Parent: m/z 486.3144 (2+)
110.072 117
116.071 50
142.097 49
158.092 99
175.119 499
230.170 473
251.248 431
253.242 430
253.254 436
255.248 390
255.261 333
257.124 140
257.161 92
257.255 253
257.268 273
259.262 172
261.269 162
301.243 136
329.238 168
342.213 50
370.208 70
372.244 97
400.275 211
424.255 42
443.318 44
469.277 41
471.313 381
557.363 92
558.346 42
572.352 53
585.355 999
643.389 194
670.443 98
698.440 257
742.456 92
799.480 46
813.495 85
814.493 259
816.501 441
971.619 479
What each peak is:
175.119 y1 +R
572.352 y5
643.389 y6 +A
329.238 b1 +[TMT6plex]-V
400.275 b2 +A
471.313 b3 +A
585.355 b4 +N
698.440 b5 +L
158.092 y1-NH3
257.161 y2-NH3
301.243 a1
443.318 a3
557.363 a4
670.443 a5
971.619 parent
257.124 int. AAN
370.208 int. AANL
230.170 intact tag
Possible sequences:
  [TMT6plex]-VAANLVR [99%]
Formula: C40[13C]4H79N12[15N]O11
Calculated monoisotopic mass: 970.6127 Da
Mass error: +1.6 ppm
Share of listed intensity explained: 51%
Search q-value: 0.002
Protein match: Proteasome subunit beta (KIW84_050865, A0A9D4WIJ8)
Taxon: Pisum sativum
Neutral mass: 970.614 Da
Residues the ladder does not order: none

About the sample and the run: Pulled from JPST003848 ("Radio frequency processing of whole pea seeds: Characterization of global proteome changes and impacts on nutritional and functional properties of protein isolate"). This one is from Lathyrus oleraceus subsp. oleraceus. Digestion: trypsin. Analysis was carried out on Q Exactive.